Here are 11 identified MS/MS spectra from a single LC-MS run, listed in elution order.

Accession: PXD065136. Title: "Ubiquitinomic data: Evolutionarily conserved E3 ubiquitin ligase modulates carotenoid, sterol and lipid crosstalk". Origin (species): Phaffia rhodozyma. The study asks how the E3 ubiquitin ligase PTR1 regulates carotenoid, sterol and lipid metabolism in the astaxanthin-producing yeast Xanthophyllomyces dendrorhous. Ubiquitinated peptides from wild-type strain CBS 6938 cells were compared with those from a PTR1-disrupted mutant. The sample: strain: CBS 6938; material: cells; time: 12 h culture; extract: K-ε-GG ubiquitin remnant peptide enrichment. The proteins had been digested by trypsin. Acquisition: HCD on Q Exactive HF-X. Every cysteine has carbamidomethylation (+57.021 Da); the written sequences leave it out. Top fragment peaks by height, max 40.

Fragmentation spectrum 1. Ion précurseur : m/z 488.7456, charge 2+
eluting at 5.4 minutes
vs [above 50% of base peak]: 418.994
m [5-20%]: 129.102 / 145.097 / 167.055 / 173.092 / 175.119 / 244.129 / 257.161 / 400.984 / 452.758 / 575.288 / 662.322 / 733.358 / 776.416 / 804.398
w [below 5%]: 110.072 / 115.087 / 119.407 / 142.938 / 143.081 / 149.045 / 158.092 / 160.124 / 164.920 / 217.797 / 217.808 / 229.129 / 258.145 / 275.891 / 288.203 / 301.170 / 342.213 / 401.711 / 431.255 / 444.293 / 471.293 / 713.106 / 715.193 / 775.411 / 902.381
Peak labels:
175.12 → y1
662.32 → y7
173.09 → b2
804.40 → y9
244.13 → b3
145.10 → a2
733.36 → y8
575.29 → y6
158.09 → y1-NH3
229.13 → y2-NH3
Sequence: TAAASSGNAAR
Match confidence: 99%
Not ruled out: none
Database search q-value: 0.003
Organism: Phaffia rhodozyma

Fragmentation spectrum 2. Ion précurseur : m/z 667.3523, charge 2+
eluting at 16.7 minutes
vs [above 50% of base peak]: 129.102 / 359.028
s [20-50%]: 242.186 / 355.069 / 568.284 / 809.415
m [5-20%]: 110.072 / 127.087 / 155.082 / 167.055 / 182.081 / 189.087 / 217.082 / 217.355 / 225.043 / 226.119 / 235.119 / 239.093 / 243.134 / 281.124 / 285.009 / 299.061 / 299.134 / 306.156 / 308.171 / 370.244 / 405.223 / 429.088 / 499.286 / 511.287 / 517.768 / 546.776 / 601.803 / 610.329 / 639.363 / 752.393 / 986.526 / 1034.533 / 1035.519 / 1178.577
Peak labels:
242.19 → b2
243.13 → y2-H2O
370.24 → b3
601.80 → b10²⁺
986.53 → b8
499.29 → b4
Sequence: LKQESGTK[GG]SEL
Match confidence: 90%
Not ruled out: none
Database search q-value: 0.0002
Organism: Phaffia rhodozyma

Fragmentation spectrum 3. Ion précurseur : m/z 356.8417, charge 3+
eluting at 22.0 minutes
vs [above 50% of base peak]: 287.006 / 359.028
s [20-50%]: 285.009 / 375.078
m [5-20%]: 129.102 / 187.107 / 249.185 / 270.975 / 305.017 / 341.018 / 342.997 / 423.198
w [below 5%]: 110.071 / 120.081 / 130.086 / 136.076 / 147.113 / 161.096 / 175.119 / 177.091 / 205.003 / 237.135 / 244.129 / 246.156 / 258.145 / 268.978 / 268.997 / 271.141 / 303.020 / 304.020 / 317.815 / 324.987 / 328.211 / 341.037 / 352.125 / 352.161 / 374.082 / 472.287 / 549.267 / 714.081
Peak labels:
129.10 → y1-H2O
423.20 → b4
352.16 → b3
147.11 → y1
110.07 → immonium H
258.15 → y2-H2O
130.09 → y1-NH3
237.14 → b2
549.27 → y4
Sequence: VHDAPSWEK
Match confidence: 90%
Not ruled out: none
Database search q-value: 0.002

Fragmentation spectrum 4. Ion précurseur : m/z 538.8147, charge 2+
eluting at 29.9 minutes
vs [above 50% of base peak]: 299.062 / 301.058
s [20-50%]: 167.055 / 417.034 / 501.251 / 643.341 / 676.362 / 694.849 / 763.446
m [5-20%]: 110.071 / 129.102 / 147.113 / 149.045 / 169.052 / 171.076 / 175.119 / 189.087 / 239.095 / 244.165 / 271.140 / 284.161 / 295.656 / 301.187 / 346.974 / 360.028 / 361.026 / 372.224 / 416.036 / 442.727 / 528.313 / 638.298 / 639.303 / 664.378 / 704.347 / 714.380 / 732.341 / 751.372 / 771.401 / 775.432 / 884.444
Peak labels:
763.45 → y6
664.38 → y5
175.12 → y1
771.40 → b6-H2O
Sequence: AK[GG]VVNYIR
Match confidence: 90%
Not ruled out: none
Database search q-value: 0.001
Organism: Phaffia rhodozyma

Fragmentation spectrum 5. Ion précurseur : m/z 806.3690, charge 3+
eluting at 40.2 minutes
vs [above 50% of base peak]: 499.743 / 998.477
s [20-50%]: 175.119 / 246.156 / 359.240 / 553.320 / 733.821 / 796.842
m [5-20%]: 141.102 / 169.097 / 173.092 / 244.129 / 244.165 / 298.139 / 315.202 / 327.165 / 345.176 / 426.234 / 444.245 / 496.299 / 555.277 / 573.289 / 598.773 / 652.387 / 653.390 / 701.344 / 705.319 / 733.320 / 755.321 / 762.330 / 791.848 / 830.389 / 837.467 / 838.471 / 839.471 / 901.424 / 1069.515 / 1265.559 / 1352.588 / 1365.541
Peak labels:
998.48 → y10
499.74 → y10²⁺
426.23 → b5-H2O
173.09 → b2
244.17 → y2
701.34 → y7
830.39 → y8
169.10 → internal AP
901.42 → y9
244.13 → b3
1069.52 → y11
345.18 → b4
298.14 → internal PAE
444.25 → b5
327.17 → b4-H2O
315.20 → y3
141.10 → internal AP-CO
573.29 → b6
555.28 → b6-H2O
Sequence: TAATVEGESSQTDAAPAEGEAEAPK
Match confidence: 99%
Not ruled out: none
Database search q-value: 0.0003
Organism: Phaffia rhodozyma

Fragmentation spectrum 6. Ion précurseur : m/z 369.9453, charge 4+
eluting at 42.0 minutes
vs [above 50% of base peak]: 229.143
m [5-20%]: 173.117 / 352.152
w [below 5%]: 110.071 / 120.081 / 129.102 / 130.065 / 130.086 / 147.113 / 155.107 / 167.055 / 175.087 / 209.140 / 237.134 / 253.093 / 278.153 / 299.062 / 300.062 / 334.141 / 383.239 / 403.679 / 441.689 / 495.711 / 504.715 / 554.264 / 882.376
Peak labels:
120.08 → immonium F
129.10 → y1-H2O
110.07 → immonium H
441.69 → b8²⁺
147.11 → y1
130.09 → y1-NH3
383.24 → y3
882.38 → b8
Sequence: [Gln->pyro-Glu]-QKHEGGFDIVHVK
Match confidence: 90%
Not ruled out: none
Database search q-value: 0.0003
Organism: Phaffia rhodozyma

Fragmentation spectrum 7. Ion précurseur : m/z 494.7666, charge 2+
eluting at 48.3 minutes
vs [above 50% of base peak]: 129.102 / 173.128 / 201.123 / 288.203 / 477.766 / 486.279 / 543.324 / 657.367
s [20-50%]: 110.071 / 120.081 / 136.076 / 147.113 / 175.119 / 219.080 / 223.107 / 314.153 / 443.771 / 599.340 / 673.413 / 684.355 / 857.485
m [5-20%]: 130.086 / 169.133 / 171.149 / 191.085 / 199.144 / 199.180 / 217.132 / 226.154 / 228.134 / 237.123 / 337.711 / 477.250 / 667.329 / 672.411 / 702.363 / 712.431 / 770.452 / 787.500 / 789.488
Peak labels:
543.32 → y5
657.37 → y6
175.12 → y1
857.49 → y8
219.08 → b2
314.15 → b3-H2O
770.45 → y7
191.09 → a2
Sequence: MSINPSLAR
Match confidence: 99%
Not ruled out: none
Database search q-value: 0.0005
Organism: Phaffia rhodozyma

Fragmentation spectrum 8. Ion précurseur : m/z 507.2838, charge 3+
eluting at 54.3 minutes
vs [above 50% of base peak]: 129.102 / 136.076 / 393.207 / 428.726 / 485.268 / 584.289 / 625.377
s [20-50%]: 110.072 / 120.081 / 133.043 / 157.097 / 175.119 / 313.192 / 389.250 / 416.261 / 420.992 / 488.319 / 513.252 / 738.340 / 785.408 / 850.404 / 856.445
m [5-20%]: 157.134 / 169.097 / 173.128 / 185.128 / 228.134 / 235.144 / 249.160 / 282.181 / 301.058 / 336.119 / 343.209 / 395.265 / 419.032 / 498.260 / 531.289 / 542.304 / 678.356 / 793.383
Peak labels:
584.29 → y5
175.12 → y1
513.25 → y4
110.07 → immonium H
282.18 → b3
395.27 → b4
Sequence: IPALITNNVASNHR
Match confidence: 90%
Not ruled out: none
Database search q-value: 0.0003
Organism: Phaffia rhodozyma

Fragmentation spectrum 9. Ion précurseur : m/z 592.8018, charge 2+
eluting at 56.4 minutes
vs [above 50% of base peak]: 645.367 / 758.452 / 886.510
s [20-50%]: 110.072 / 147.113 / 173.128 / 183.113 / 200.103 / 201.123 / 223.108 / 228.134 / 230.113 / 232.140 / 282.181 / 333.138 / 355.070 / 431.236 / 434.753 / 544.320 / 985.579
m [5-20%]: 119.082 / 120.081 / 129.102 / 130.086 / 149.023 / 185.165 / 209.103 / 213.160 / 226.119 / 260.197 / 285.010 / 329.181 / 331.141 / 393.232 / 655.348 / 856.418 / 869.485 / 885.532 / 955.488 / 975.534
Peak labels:
230.11 → b2
147.11 → y1
129.10 → y1-H2O
955.49 → y8
329.18 → b3
120.08 → immonium F
856.42 → y7
130.09 → y1-NH3
Sequence: TQVESFAFQK
Match confidence: 90%
Not ruled out: none
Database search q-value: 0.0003
Organism: Phaffia rhodozyma

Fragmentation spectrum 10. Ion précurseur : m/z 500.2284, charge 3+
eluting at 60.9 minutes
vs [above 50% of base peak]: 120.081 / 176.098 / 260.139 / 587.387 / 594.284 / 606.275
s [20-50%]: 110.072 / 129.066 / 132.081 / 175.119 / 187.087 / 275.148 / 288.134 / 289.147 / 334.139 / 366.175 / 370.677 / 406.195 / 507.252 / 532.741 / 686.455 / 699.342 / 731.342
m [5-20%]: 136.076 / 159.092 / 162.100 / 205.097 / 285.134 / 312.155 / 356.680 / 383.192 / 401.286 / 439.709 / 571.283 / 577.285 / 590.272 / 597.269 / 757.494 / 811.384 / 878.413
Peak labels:
260.14 → a2
594.28 → y6
606.28 → y11²⁺
120.08 → immonium F
731.34 → y7
532.74 → y10²⁺
288.13 → b2
366.18 → y7²⁺
175.12 → y1
507.25 → y5
334.14 → internal FGE
110.07 → immonium H
597.27 → y11-H2O²⁺
439.71 → y8²⁺
205.10 → internal FG
159.09 → immonium W
878.41 → y8
285.13 → internal FH
Sequence: TWFGEFHSSSSAR
Match confidence: 99%
Not ruled out: none
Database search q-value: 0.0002
Organism: Phaffia rhodozyma

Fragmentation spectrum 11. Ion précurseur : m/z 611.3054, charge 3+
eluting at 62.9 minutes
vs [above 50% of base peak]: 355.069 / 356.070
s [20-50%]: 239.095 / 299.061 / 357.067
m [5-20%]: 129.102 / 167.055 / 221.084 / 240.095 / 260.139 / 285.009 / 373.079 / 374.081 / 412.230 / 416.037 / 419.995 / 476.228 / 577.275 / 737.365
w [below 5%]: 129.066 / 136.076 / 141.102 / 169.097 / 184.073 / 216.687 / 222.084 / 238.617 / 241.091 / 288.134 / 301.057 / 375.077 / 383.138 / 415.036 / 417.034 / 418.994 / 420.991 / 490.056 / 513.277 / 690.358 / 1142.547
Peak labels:
476.23 → y4
577.28 → y5
412.23 → y4-CH4SO
260.14 → a2
288.13 → b2
238.62 → y4²⁺
513.28 → b4
690.36 → y6
1142.55 → b10
Sequence: TWKPTLGEDNLTPM[Oxidation]GR
Match confidence: 90%
Not ruled out: none
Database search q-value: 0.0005
Organism: Phaffia rhodozyma